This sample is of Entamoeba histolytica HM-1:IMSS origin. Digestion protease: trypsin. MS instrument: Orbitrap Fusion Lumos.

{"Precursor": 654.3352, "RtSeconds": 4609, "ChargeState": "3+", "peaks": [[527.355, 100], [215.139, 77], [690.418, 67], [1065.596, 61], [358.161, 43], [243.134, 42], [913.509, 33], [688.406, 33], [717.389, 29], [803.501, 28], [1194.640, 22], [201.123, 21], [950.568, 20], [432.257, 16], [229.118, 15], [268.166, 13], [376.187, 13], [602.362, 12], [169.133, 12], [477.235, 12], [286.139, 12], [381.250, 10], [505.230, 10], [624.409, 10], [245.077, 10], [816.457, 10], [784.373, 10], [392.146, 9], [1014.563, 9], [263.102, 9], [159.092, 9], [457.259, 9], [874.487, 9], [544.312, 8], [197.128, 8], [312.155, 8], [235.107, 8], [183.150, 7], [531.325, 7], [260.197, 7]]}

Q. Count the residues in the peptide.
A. The peptide has 18 residues.

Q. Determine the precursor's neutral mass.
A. Neutral mass = 3 × (m/z − 1.00728) = 1959.984 Da.

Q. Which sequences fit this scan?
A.
* ISDEEPLYTPVDAVLSGR (99%)

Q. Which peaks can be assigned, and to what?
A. 432.257 is y_4, 531.325 is y_5, 602.362 is y_6, 717.389 is y_7, 816.457 is y_8, 913.509 is y_9, 457.259 is y_9²⁺, 1014.563 is y_10, 201.123 is b_2, 784.373 is b_7
Probable second peptide in the scan: IEDFIYPGLLK, 2+, precursor 654.37. Ions: 243.134 is b_2, 260.197 is y_2, 358.161 is b_3, 505.230 is b_4, 527.355 is y_5, 690.418 is y_6, 803.501 is y_7, 950.568 is y_8, 1065.596 is y_9, 1194.640 is y_10